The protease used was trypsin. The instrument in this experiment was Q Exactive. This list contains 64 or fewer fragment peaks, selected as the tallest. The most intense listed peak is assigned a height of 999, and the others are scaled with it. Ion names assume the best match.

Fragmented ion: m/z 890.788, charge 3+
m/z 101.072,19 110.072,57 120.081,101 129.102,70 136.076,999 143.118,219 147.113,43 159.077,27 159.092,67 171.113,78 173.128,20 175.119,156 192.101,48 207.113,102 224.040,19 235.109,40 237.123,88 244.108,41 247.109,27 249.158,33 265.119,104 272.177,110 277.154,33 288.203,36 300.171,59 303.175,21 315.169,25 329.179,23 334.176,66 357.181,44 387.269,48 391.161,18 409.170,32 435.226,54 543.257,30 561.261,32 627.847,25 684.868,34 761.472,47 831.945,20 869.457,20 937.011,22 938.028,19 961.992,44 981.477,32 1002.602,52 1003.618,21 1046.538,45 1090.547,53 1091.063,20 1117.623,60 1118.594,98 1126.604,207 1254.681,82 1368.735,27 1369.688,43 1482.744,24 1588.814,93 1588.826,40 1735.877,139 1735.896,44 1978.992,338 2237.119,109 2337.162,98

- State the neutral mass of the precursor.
  The value is 2669.342 Da, the product of (m/z − 1.00728) and 3.

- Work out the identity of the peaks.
  175.119 y1
288.203 y2
387.269 y3
761.472 y6
1002.602 y8
1117.623 y9
1254.681 y10
627.847 y10++
1368.735 y11
684.868 y11++
1588.826 y13
1735.896 y14
1978.992 y16
1046.538 y17++
2337.162 y20
171.113 b2
334.176 b3
435.226 b4
981.477 y16-NH3++
561.261 b6-H2O
143.118 a2
159.077 int TG
237.123 int YT-CO
244.108 int GW
247.109 int YT-H2O
249.158 int LY-CO
265.119 int YT
277.154 int LY
409.170 int YTGS
101.072 imm. Q
110.072 imm. H
120.081 imm. F
136.076 imm. Y
159.092 imm. W

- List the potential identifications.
  GLYTGSIGWFGYNHDLQFNIVIR
Probability: 0.99

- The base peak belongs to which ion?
  That's imm. Y at m/z 136.076, in other words the immonium ion of tyrosine.

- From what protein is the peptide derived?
  Aminodeoxychorismate synthase component 1 (pabB, P28820), residues 397 to 419.